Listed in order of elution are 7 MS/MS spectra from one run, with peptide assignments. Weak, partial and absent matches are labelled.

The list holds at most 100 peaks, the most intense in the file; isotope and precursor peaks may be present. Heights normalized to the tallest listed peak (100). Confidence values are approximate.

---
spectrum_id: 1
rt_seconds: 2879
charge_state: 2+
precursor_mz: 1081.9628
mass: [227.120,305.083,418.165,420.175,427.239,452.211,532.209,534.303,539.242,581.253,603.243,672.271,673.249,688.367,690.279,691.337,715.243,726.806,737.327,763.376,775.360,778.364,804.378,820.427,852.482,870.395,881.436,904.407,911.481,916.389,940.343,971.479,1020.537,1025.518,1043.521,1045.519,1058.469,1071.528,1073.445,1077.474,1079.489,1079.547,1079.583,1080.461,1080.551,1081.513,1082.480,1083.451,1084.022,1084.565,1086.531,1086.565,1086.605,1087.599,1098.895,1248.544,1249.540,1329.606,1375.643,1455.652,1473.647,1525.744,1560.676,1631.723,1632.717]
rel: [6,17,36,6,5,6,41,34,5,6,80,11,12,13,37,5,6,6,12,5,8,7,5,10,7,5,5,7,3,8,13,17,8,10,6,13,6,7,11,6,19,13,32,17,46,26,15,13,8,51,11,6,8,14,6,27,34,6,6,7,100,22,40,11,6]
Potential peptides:
1. (+42.01)-VM(+15.99)GGEASMELDQC(+57.02)FQKM(+15.99)K (40%)
2. (+42.01)-VM(+15.99)GGEASM(+15.99)ELDQC(+57.02)FQKMK (20%)
The doubt is over which residue is modified.
Measured neutral mass: 2161.911 Da
Peak identities (best match): 1473.647 y11; 737.327 y11++; 1560.676 y12; 1631.723 y13; 532.209 b5; 603.243 b6; 690.279 b7; 1455.652 y11-H2O; 539.242 b6-CH4SO; 672.271 b7-H2O; 1073.445 precursor-NH3++; 1632.717 y13 isotope

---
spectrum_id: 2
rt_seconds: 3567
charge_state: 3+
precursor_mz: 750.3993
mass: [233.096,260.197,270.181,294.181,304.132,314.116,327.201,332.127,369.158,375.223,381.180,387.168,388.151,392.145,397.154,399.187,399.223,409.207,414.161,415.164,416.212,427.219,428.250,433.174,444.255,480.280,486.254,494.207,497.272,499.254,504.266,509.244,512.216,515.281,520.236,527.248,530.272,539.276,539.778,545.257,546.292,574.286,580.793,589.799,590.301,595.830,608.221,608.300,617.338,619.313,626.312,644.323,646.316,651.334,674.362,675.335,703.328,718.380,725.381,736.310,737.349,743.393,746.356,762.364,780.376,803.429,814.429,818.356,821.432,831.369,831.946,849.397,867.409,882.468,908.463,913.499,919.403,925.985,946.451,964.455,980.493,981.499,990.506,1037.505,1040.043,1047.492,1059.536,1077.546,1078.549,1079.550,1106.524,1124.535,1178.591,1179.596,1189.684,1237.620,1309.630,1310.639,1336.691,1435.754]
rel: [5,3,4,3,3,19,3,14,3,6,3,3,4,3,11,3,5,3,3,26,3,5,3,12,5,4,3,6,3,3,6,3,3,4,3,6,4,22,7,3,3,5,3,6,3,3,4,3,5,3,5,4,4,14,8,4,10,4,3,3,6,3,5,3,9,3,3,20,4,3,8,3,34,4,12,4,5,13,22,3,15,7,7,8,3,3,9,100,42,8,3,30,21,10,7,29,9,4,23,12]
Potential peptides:
1. VAVESTGGLVVLSESFGHSVFK (99%)
Bonds covered: 17 of 21; Measured neutral mass: 2248.176 Da
Peak identities: 294.181 y2; 480.280 y4; 617.338 y5; 674.362 y6; 821.432 y7; 908.463 y8; 1037.505 y9; 1124.535 y10; 1237.620 y11; 619.313 y11++; 1336.691 y12; 1435.754 y13; 718.380 y13++; 803.429 y15++; 831.946 y16++; 882.468 y17++; 925.985 y18++; 990.506 y19++; 1040.043 y20++; 270.181 b3; 399.223 b4; 486.254 b5; 644.323 b7; 814.429 b9; 913.499 b10; 1106.524 y10-H2O; 626.312 b7-H2O; 327.201 GGLV internal

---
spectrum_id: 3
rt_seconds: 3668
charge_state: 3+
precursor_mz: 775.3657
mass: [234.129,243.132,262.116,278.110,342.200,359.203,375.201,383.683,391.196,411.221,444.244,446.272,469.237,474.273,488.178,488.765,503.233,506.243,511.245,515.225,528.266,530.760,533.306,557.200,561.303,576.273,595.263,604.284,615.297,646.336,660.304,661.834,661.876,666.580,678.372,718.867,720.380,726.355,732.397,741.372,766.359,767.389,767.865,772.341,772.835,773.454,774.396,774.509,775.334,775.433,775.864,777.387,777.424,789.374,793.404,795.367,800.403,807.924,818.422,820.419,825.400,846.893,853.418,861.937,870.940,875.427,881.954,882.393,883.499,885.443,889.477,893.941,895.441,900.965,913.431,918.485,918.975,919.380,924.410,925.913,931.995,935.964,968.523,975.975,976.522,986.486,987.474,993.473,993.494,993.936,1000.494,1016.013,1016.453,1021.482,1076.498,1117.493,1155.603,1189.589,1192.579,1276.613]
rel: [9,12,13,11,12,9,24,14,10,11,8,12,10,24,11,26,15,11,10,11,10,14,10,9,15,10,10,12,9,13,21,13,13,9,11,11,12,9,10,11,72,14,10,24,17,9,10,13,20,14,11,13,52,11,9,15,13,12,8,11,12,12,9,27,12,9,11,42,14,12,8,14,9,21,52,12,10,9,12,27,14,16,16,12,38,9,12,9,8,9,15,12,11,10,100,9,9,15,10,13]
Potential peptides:
1. FNIVSPGADM(+15.99)SIYFPYTEEK (98%)
Bonds covered: 10 of 19; Measured neutral mass: 2323.075 Da
Peak identities: 506.243 y4; 766.359 y6; 383.683 y6++; 913.431 y7; 1076.498 y8; 1189.589 y9; 1276.613 y10; 882.393 y15++; 925.913 y16++; 262.116 b2; 375.201 b3; 474.273 b4; 561.303 b5; 1117.493 b11-H2O; 533.306 a5; 488.178 PGADM(+15.99) internal

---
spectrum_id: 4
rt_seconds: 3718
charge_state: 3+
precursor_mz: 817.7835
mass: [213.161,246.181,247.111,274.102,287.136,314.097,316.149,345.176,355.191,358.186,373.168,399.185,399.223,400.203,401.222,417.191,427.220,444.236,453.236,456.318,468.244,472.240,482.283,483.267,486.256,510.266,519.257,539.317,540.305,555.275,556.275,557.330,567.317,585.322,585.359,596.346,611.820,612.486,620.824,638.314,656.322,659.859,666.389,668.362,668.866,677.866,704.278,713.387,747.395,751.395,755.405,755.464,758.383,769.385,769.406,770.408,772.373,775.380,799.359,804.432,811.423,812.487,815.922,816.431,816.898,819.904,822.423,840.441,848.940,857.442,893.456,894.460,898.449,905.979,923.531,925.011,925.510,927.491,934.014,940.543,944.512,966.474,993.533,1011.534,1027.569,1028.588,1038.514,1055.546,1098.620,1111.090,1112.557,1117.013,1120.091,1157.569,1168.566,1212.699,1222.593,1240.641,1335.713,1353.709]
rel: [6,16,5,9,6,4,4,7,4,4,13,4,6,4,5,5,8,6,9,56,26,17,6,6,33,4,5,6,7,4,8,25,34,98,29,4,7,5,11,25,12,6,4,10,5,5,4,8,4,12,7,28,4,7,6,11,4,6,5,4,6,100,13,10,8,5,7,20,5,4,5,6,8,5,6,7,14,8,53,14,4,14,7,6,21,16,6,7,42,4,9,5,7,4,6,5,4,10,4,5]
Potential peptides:
1. IVSEGVPESIQTLASQGGIEPLVK (99%)
Bonds covered: 15 of 23; Measured neutral mass: 2450.329 Da
Peak identities: 246.181 y2; 456.318 y4; 585.359 y5; 755.464 y7; 812.487 y8; 940.543 y9; 1027.569 y10; 1098.620 y11; 934.014 y18++; 1120.091 y22++; 213.161 b2; 486.256 b5; 585.322 b6; 811.423 b8; 898.449 b9; 1011.534 b10; 1240.641 b12; 925.011 y18-H2O++; 1111.090 y22-H2O++; 468.244 b5-H2O; 567.317 b6-H2O; 1335.713 b13-H2O; 557.330 a6; 274.102 SEG internal; 287.136 ASQ internal; 316.149 VSE internal; 373.168 VSEG internal; 427.220 PESI internal; 555.275 PESIQ internal; 656.322 PESIQT internal; 925.510 y18-H2O++ isotope

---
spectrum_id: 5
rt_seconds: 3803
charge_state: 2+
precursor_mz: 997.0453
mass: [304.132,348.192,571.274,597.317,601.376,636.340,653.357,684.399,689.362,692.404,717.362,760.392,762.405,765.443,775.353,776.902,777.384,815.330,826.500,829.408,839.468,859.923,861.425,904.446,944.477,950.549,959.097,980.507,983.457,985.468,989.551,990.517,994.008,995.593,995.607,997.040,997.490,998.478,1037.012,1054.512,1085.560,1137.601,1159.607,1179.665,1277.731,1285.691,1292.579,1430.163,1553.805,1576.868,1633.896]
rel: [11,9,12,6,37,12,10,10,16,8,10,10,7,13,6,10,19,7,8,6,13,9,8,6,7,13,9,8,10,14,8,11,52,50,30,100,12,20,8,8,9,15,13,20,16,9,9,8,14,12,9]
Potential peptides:
1. M(+15.99)VLGGSGVGQITLYPILMK (60%)
Measured neutral mass: 1992.076 Da
Peak identities: 601.376 y5; 1576.868 y15; 1633.896 y16; 717.362 b8; 653.357 b8-CH4SO; 689.362 a8; 997.040 precursor++

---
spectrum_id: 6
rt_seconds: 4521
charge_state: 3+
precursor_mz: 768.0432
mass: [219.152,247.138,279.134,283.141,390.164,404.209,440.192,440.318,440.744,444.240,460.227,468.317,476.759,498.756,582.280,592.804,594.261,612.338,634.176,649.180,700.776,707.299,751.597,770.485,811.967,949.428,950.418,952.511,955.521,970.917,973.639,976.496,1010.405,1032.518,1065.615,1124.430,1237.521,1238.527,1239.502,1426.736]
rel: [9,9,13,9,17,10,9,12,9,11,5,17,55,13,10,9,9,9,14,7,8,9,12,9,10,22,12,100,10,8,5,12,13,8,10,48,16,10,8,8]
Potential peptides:
1. VFIMDNC(+57.02)EDIIPEYLGFVK (60%)
Measured neutral mass: 2301.108 Da
Peak identities: 952.511 y8; 476.759 y8++; 1124.430 b9; 1237.521 b10; 219.152 a2; 390.164 PEY internal; 1238.527 b10 isotope

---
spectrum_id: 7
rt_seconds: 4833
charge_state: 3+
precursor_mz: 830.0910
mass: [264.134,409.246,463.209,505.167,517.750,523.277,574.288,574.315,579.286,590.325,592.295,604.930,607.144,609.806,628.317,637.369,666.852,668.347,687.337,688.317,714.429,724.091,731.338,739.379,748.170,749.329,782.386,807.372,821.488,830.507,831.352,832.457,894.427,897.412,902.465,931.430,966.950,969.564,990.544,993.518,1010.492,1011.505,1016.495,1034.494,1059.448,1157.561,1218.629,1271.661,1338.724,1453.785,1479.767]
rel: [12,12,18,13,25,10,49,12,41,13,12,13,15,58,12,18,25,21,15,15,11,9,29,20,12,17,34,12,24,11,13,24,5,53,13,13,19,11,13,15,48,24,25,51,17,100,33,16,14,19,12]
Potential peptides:
1. FAEYPNALQIALFLDNMQYVK (90%)
Bonds covered: 8 of 20; Measured neutral mass: 2487.251 Da
Peak identities: 409.246 y3; 668.347 y5; 782.386 y6; 897.412 y7; 1010.492 y8; 1157.561 y9; 579.286 y9++; 1034.494 b9; 1218.629 b11; 1016.495 b9-H2O; 637.369 PNALQI internal

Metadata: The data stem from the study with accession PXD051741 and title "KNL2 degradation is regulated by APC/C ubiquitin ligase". Taxonomy: Arabidopsis thaliana. Sample details: extract: IgG bead affinity purification, in-gel tryptic digest. The enzyme used for digestion was trypsin. Spectra from maXis.